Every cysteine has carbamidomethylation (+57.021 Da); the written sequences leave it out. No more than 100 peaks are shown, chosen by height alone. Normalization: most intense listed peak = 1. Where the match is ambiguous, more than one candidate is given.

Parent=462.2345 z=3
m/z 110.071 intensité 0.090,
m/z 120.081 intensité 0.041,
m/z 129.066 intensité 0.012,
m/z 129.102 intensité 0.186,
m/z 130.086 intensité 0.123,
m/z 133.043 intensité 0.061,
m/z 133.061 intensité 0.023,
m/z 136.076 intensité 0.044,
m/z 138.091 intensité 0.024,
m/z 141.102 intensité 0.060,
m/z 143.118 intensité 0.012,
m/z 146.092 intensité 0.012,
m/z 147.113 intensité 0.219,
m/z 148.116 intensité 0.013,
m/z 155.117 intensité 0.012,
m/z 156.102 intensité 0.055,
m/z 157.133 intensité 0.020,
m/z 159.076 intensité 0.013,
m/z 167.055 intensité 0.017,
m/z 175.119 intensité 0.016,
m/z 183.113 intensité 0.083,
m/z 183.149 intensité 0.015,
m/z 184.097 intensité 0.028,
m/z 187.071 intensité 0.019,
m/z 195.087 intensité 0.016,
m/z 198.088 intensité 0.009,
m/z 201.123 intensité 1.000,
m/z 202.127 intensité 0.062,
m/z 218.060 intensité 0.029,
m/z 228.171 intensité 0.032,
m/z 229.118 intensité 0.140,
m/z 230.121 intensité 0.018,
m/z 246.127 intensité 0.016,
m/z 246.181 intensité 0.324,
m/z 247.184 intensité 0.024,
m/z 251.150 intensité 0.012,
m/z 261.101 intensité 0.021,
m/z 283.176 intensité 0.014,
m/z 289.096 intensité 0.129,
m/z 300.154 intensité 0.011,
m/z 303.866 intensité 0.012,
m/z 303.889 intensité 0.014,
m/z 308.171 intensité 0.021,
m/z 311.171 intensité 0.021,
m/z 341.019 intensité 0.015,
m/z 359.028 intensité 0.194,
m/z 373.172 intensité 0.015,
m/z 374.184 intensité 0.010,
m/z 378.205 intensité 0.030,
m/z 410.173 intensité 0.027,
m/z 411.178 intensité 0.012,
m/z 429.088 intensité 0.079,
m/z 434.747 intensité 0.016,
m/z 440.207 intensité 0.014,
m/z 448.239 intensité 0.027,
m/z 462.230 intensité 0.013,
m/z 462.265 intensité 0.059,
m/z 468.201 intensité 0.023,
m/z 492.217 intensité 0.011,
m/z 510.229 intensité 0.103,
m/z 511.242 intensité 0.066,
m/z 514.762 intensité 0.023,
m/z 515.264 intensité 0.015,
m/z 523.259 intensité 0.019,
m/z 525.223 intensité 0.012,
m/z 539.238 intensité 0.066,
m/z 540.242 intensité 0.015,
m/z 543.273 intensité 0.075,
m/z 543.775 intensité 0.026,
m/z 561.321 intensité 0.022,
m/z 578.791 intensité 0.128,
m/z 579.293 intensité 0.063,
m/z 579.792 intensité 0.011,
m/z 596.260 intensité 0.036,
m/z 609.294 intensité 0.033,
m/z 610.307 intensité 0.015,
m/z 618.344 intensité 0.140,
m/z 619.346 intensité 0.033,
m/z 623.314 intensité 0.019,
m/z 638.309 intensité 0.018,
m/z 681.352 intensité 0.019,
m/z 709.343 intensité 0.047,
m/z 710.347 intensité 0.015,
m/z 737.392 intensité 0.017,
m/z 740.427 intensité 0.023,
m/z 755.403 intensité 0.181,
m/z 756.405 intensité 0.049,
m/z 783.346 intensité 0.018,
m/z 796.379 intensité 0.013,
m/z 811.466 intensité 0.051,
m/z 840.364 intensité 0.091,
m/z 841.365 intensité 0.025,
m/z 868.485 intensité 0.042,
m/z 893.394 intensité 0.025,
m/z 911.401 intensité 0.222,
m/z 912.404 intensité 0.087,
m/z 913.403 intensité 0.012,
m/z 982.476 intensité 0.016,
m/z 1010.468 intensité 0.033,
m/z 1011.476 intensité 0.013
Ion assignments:
y1 +K: 147.113
y2 +V: 246.181
y4 +SN(deam): 448.239
y5 +L: 561.321
y6 +G: 618.344
y7 +H: 755.403
y7(2+): 378.205
y8 +I: 868.485
y8(2+): 434.747
y9(2+) +C: 514.762
y10(2+) +G: 543.273
y11(2+) +A: 578.791
b2 +DL: 229.118
b3 +A: 300.154
y1-H2O: 129.102
y1-NH3: 130.086
y2-H2O: 228.171
y7-H2O: 737.392
a2: 201.123
internal AG: 129.066
internal HG: 195.087
internal GC: 218.060
internal IH: 251.150
internal AGC: 289.096
internal IHG: 308.171
internal GLSN(deam): 373.172
internal CIH: 411.178
internal GCIH: 468.201
Imm-H: 110.071
Imm-C(cam): 133.043
y1+i: 148.116
a2+i: 202.127
b2+i: 230.121
y2+i: 247.184
y9(2+)+i: 515.264
y10(2+)+i: 543.775
y11(2+)+i: 579.293
y11(2+)+2i: 579.792
y6+i: 619.346
y7+i: 756.405
What it could be:
1) DLAGCIHGLSN(deam)VK (firm, 99%)
Calculated monoisotopic mass: 1383.6817 Da
Precursor error: +0.0 ppm
Matched intensity: 62%
Backbone bonds with an ion: 10 of 12
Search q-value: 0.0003
Protein match: Isocitrate dehydrogenase [NADP], mitochondrial (IDH2, P48735)
Observed mass: 1383.682 Da

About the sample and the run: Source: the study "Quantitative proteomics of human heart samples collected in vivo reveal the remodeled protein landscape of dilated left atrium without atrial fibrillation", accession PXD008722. Sampled organism(s): Homo sapiens. Experimental condition: material: right atrium biopsy; clinical group: mitral valve regurgitation; fraction: 12. The protease used was trypsin. MS instrument: Q Exactive | fragmentation: HCD.